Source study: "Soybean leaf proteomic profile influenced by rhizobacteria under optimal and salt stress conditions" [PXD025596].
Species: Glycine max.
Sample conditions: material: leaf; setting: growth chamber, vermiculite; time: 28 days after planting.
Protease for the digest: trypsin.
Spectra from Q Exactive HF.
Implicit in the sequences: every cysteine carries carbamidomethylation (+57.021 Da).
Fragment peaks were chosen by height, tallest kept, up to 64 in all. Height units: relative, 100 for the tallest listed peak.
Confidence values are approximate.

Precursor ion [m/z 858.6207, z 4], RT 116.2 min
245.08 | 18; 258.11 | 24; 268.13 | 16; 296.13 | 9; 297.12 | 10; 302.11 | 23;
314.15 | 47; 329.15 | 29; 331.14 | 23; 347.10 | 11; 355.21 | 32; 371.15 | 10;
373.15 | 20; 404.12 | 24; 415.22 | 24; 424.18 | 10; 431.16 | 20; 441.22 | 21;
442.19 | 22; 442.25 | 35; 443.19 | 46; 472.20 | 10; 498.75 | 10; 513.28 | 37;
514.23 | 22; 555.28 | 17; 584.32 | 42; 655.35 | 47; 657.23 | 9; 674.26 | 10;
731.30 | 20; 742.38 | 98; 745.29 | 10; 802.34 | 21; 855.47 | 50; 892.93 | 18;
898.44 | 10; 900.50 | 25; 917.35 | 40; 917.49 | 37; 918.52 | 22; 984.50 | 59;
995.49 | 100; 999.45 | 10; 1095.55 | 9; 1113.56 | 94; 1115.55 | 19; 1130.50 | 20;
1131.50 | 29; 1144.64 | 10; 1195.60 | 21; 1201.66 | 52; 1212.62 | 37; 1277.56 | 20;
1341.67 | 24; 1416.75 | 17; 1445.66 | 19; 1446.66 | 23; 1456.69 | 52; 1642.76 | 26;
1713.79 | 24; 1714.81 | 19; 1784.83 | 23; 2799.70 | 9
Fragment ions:
mz,ion
245.08,DE internal
258.11,QE internal
296.13,b3-H2O
297.12,b3-NH3
302.11,WD internal
314.15,b3
329.15,AQE internal
331.14,CVA internal
347.10,GEC internal
355.21,y3
371.15,GDPT internal
373.15,AWD internal
404.12,CAGD internal
431.16,WDE internal
443.19,b4
472.20,PTSGE internal
513.28,y5
514.23,b5
584.32,y6
655.35,y7
657.23,b6-NH3
674.26,b6
742.38,y8
745.29,b7
855.47,y9
892.93,y17(2+)
917.35,b9
984.50,y10
1095.55,y11-H2O
1113.56,y11
1195.60,y12-NH3
1212.62,y12
1341.67,y13
1456.69,y14
1642.76,y15
1784.83,y17
Candidate: NAQEACAGDPTSGECVAAWDEVEELSAAASHAK, 0.99
PTMs: only the fixed ones | Monoisotopic mass: 3430.4678 Da | Mass error: -4.1 ppm | Intensity explained: 62% | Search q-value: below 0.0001 | Measured neutral mass: 3430.454 Da | Residues whose order the peaks leave open: N1-Q3, G8-D9, P10-V16, A29-S30, H31-K33
Probable co-eluting peptide: FDGITHVGGDMFVSIPSADAIYMK [z=3] - y3 441.22, y8 898.44, y9 995.49, b10 999.45, b11 1130.50, b12 1277.56